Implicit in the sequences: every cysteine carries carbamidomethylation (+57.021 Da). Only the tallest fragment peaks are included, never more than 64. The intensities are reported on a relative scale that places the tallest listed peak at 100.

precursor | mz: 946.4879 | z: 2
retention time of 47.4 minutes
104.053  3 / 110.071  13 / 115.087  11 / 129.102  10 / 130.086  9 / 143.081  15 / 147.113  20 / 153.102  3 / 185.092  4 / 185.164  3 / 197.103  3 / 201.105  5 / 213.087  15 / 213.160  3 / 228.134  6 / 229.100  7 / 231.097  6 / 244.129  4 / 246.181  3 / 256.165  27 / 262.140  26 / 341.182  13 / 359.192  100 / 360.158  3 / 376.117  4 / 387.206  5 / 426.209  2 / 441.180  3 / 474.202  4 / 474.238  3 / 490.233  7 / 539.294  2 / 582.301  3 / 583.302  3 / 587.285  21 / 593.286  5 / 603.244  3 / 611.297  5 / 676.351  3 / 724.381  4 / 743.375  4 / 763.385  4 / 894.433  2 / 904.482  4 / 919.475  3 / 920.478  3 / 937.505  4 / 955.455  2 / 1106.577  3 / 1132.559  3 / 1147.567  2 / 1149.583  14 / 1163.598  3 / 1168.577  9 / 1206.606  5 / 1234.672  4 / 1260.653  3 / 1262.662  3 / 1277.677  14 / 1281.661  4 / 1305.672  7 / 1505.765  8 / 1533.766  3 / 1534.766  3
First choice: (+43.01)-VLMSHLGRPDGVPMPDK
Assignment confidence: 99%
Error: +8.9 ppm
Intensity explained: 85%
Precursor neutral mass: 1890.961 Da
Fragment assignments: 104.053 -> immonium M, 110.071 -> immonium H, 115.087 -> a(1), 129.102 -> y(1)-18, 130.086 -> y(1)-17, 143.081 -> b(1), 147.113 -> y(1), 185.092 -> int. PD-28, 201.105 -> int. PM-28, 213.087 -> int. PD, 229.100 -> int. PM, 244.129 -> y(2)-18, 256.165 -> b(2), 262.140 -> y(2), 341.182 -> y(3)-18, 359.192 -> y(3), 387.206 -> b(3), 426.209 -> int. GRPD, 441.180 -> int. PMPD, 474.238 -> b(4), 490.233 -> y(4), 583.302 -> a(5), 587.285 -> y(5), 593.286 -> b(5)-18, 611.297 -> b(5), 724.381 -> b(6), 743.375 -> y(7), 763.385 -> b(7)-18, 920.478 -> b(8)-17, 937.505 -> b(8), 955.455 -> y(9), 1132.559 -> b(10)-17, 1149.583 -> b(10), 1168.577 -> y(11), 1206.606 -> b(11), 1277.677 -> a(12), 1281.661 -> y(12), 1305.672 -> b(12), 1505.765 -> y(14), 1533.766 -> b(14), 1534.766 -> b(14) M+1

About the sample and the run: The material is from Homo sapiens. The sample: clinical group: histologically normal; time: adult; material: CD4+ T cells; extract: basic reversed-phase peptide fractionation; method: basic reversed-phase fractionation, LTQ Orbitrap Velos; fraction: 16. Frag. method: HCD.